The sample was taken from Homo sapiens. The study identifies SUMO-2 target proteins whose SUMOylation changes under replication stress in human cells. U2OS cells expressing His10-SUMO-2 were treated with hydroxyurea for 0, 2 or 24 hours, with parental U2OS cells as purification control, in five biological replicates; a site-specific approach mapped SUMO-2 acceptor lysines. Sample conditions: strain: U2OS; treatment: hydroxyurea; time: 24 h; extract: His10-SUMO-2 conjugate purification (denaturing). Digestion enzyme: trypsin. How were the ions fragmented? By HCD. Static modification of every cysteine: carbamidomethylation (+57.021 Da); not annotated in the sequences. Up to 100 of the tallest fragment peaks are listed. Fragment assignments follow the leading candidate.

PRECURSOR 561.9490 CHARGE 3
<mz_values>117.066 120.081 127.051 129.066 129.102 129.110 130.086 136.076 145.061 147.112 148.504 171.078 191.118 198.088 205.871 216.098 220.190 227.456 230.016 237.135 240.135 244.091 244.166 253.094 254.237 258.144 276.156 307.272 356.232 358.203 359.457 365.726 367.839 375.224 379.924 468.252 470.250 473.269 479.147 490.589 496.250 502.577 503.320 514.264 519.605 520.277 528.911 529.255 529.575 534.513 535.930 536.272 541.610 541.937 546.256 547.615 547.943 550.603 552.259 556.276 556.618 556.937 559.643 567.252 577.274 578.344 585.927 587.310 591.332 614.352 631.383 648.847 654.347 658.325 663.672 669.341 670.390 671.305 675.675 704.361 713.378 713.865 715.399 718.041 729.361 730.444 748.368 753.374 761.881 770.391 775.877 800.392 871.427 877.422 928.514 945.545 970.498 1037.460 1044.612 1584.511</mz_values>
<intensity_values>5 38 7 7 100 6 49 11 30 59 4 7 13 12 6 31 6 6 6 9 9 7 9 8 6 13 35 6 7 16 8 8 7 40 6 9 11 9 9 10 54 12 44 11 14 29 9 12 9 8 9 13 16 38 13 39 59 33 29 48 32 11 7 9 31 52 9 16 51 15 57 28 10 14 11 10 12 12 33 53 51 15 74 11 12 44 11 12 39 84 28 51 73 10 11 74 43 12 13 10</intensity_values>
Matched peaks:
147.112,y1
276.156,y2
375.224,y3
503.320,y4
631.383,y5
730.444,y6
365.726,y6++
945.545,y8
473.269,y8++
1044.612,y9
591.332,y10++
648.847,y11++
713.378,y12++
770.391,y13++
145.061,b1
129.102,y1-H2O
130.086,y1-NH3
258.144,y2-H2O
358.203,y3-NH3
614.352,y5-NH3
928.514,y8-NH3
704.361,y12-H2O++
761.881,y13-NH3++
117.066,a1
556.276,prec-NH3+++
356.232,internal VQK
Leading candidate: (+43.01)-TNEDHVSQVQKVEK, very high
Modified residues: carbamylation on the N-terminus
Molecular formula: C69H114N22O27
Calculated monoisotopic mass: 1682.8224 Da
Backbone bonds with an ion: 12 of 13
Protein: IQ motif and SEC7 domain-containing protein 1 (IQSEC1, Q6DN90)
Protein's organism: Homo sapiens
Observed mass: 1682.825 Da
Order taken from the database: S7-Q8